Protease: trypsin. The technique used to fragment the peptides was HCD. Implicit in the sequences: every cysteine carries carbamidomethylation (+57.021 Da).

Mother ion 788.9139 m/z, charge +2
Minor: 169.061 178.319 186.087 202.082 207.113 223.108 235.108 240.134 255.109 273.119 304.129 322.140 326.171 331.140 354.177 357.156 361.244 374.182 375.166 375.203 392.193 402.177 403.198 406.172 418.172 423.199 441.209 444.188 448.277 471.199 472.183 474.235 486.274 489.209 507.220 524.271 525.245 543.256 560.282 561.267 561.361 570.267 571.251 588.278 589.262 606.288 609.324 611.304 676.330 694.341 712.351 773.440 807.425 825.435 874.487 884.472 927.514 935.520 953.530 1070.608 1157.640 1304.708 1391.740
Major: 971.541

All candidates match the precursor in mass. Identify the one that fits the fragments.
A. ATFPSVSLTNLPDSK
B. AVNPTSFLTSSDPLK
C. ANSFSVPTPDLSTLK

ANSFSVPTPDLSTLK, listed as C. How many b and y ions match? 0 for A, 0 for B and 15 for C.

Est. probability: 99%
Interpreted peaks: y9 at 971.541; y7 at 773.440; y11 at 1157.640; y10 at 1070.608; y9-18 at 953.530; b3-18 at 255.109; b3 at 273.119; b2 at 186.087; y5 at 561.361; int. SFS-18 at 304.129; y4 at 448.277; y12 at 1304.708; y8 at 874.487; b6-18 at 588.278; b5-18 at 489.209; int. SF at 235.108; b4-18 at 402.177; int. SF-28 at 207.113; int. PTPDL at 524.271; y13 at 1391.740; int. PTPDLS at 611.304; int. SFS at 322.140; b5 at 507.220; y9^2 at 486.274; int. NS at 202.082; b6-17 at 589.262; b6 at 606.288; y3 at 361.244; b2-17 at 169.061; int. PDL at 326.171